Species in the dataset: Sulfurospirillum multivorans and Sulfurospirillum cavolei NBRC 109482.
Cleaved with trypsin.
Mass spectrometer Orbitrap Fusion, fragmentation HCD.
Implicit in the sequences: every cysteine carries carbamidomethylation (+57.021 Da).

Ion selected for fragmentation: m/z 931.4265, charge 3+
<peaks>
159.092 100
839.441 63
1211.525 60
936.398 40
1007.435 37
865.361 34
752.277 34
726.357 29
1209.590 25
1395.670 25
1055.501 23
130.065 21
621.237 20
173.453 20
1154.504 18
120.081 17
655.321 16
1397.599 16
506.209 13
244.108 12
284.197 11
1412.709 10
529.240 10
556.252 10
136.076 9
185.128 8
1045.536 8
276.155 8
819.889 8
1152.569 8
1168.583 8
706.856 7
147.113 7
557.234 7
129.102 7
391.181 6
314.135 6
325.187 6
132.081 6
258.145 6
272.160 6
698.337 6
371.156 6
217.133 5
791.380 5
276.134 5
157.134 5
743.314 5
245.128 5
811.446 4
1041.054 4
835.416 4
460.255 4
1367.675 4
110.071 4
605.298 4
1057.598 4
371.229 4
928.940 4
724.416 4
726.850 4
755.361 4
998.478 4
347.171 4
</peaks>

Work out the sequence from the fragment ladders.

For precursor m/z 931.4265 and charge 3+: neutral mass 2791.258 Da.

Reading from the C-terminal end, the y series starts at water plus a proton (19.018):
y1 147.113: +128.095 = K
y2 276.155: +129.042 = E
y3 391.181: +115.026 = D
y4 506.209: +115.028 = D
y5 621.237: +115.028 = D
y6 752.277: +131.040 = M
y7 865.361: +113.084 = L/I
y8 936.398: +71.037 = A
y9 1007.435: +71.037 = A
y10 1154.504: +147.069 = F
y11 1211.525: +57.021 = G
y12 1397.599: +186.074 = W
Delta (MH+ - last y): 1394.67 = a gap that this step does not resolve

For the b series, read from the N-terminus and start from a proton (1.007):
b(n) 556.252: +555.245 = a gap that this step does not resolve
b(n) 655.321: +99.069 = V
b(n) 726.357: +71.036 = A
b(n) 839.441: +113.084 = L/I
b(n) 1152.569: +313.128 = a gap that this step does not resolve
b(n) 1209.590: +57.021 = G
b(n) 1395.670: +186.080 = W

So far the sequence reads <gap 555.245>VAL<gap 313.128>GWWGFAALMDDDEK, with masses in place of the unread parts. L = Leu or Ile.

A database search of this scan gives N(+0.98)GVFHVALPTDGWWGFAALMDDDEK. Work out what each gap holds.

555.245: N(+0.98)GVFH, 555.244 by calculation
313.128: PTD, 313.127 by calculation
Total: 2791.259 Da calculated, 2791.258 Da from the precursor.

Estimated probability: 95%
Matched peaks:
110.071,imm. H
120.081,imm. F
129.102,y1-H2O
147.113,y1
157.134,int. AL-CO
159.092,imm. W
185.128,int. AL
244.108,int. GW
258.145,y2-H2O
276.134,int. GFA
276.155,y2
284.197,int. VAL
314.135,int. PTD
347.171,int. GFAA
371.156,int. PTDG
391.181,y3
506.209,y4
556.252,b5
557.234,int. PTDGW
605.298,b12++
621.237,y5
655.321,b6
698.337,b13++
726.357,b7
743.314,int. PTDGWW
752.277,y6
791.380,b14++
811.446,a8
819.889,b15++
839.441,b8
865.361,y7
928.940,b17++
936.398,y8
1007.435,y9
1152.569,b11
1154.504,y10
1209.590,b12
1211.525,y11
1367.675,a13
1395.670,b13
1397.599,y12